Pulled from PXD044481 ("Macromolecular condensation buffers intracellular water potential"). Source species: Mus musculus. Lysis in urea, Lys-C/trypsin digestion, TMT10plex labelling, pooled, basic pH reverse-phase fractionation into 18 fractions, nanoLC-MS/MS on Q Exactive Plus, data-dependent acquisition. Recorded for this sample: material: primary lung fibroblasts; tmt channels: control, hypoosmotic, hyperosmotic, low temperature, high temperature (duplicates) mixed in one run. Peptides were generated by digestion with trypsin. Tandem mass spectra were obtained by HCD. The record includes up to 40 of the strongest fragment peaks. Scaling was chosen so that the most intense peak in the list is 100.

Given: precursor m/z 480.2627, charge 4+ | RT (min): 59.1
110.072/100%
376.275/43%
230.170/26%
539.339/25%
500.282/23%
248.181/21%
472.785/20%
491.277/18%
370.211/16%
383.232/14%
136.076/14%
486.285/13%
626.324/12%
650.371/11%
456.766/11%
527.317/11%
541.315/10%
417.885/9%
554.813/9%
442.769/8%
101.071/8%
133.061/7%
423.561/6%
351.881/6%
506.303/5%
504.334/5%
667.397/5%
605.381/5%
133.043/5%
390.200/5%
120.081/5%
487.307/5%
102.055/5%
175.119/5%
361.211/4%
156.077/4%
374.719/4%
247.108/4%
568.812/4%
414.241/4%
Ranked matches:
* [+229.1629]-RHLEFSHDQYK[+229.1629] (prob. 0.99)
Molecular formula: C81[13C]8H134N22[15N]2O23
Intensity explained: 67%
Bond coverage: 7 of 10
Protein match: N-acetylneuraminate-9-phosphate synthase (Nans, Q99J77)
Measured neutral mass: 1917.022 Da
Order taken from the database: R1-E4
Ions assigned:
Imm-Q: 101.071
Imm-E: 102.055
Imm-H: 110.072
Imm-F: 120.081
Imm-Y: 136.076
tag ion: 230.170
b4-NH3^2: 374.719
y1: 376.275
b4^2: 383.232
int LEF: 390.200
b8^3: 417.885
b5^2: 456.766
b6-H2O^2: 491.277
b6^2: 500.282
b2-NH3: 506.303
y2: 539.339
b7^2: 568.812
b8^2: 626.324
y3-NH3: 650.371
y3: 667.397